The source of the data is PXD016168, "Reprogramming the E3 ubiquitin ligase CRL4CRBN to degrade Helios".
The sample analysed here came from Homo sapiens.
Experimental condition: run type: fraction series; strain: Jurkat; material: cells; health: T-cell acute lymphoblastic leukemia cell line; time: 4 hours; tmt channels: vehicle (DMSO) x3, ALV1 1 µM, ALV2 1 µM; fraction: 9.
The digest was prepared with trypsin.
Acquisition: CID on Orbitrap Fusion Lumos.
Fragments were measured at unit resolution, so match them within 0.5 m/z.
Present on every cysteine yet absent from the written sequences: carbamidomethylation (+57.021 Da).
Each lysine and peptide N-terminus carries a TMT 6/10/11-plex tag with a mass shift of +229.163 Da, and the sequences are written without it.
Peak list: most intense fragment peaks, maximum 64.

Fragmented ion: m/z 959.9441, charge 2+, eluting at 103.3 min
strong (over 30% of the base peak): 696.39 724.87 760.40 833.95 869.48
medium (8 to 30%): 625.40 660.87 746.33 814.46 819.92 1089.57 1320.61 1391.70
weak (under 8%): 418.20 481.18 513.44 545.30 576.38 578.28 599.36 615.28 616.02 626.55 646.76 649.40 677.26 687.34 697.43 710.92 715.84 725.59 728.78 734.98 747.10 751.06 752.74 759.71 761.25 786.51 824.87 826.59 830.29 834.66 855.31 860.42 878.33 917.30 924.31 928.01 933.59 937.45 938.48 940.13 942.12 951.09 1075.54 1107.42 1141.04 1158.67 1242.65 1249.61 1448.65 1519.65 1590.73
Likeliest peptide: VSCTHFQCAAGAFAY [99%]
Chemical formula: C82[13C]4H124N21[15N]O24S2
Explained intensity: 80%
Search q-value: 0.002
Order taken from the database: S2-C3, F6-Q7
Peaks accounted for: 599.36 y6, 830.29 y8, 1242.65 y11, 1590.73 y14, 576.38 b3, 677.26 b4, 814.46 b5, 1089.57 b7, 545.30 b7++, 1249.61 b8, 625.40 b8++, 1320.61 b9, 660.87 b9++, 1391.70 b10, 696.39 b10++, 1448.65 b11, 724.87 b11++, 1519.65 b12, 760.40 b12++, 833.95 b13++, 869.48 b14++, 649.40 a4, 786.51 a5, 933.59 a6, 951.09 p-H2O++